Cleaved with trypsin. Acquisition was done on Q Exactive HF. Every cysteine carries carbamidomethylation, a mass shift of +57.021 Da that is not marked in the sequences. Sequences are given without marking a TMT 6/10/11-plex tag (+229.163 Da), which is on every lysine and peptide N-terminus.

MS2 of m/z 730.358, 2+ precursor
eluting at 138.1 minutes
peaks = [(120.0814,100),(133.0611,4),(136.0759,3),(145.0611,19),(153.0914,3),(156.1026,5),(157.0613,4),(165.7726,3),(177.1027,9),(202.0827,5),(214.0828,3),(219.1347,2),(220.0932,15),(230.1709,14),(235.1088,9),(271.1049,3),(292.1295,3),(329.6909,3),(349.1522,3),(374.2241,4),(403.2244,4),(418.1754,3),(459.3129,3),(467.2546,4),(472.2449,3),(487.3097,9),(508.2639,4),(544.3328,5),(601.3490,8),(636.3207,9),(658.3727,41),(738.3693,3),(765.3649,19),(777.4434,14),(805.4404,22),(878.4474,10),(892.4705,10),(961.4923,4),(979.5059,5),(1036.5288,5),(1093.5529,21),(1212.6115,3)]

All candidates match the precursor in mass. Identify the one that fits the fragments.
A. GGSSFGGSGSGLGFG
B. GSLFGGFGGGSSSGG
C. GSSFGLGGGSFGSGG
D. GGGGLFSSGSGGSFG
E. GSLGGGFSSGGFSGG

Choose E, GSLGGGFSSGGFSGG.

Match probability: 0.99
Fragment annotation:
- imm(F), 120.0814
- y(2), 133.0611
- internal SG, 145.0611
- y(3)-H2O, 202.0827
- y(3), 220.0932
- tag ion, 230.1709
- internal FS, 235.1088
- internal GFS, 292.1295
- y(4)-H2O, 349.1522
- b(2), 374.2241
- a(3), 459.3129
- b(3), 487.3097
- b(4), 544.3328
- b(5), 601.3490
- b(6), 658.3727
- a(7), 777.4434
- b(7), 805.4404
- b(8), 892.4705
- b(9)-H2O, 961.4923
- b(9), 979.5059
- b(10), 1036.5288
- b(11), 1093.5529